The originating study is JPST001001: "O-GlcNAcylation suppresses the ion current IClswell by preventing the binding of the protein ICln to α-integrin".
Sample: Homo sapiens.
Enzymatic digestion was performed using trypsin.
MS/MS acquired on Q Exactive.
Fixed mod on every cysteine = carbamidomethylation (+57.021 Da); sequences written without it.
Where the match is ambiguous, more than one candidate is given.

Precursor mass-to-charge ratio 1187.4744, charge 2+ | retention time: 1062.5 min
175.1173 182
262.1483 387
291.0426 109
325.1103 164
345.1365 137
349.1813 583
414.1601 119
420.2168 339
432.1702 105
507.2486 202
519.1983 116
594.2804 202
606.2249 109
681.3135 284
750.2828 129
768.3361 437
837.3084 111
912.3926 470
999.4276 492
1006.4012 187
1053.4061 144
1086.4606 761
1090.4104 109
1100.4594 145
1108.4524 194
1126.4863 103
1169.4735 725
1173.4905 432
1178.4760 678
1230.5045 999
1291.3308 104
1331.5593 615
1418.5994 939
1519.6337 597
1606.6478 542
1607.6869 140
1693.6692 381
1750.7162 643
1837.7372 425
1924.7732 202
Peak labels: 175.12 y1; 262.15 y2; 345.14 b4-H2O; 349.18 y3; 420.22 y4; 432.17 b5-H2O; 507.25 y5; 519.20 b6-H2O; 594.28 y6; 606.22 b7-H2O; 681.31 y7; 750.28 b9-H2O; 768.34 y8; 837.31 b10-H2O; 912.39 y10; 999.43 y11; 1006.40 y23++; 1086.46 y12; 1100.46 y25++; 1173.49 y13; 1178.48 precursor-H2O++; 1230.50 y14; 1331.56 y15; 1418.60 y16; 1519.63 y17; 1606.65 b19; 1693.67 b20; 1750.72 y20; 1837.74 y21; 1924.77 y22
Best candidate: SSSTSSSGSSTSTGSSSGSSSSSASSR, confident, 99%
Molecular formula: C84H144N30O50
Calculated mass: 2372.9648 Da
Mass error: -12.8 ppm
Matched intensity: 86%
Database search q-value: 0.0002
Protein's organism: Homo sapiens
Neutral mass: 2372.934 Da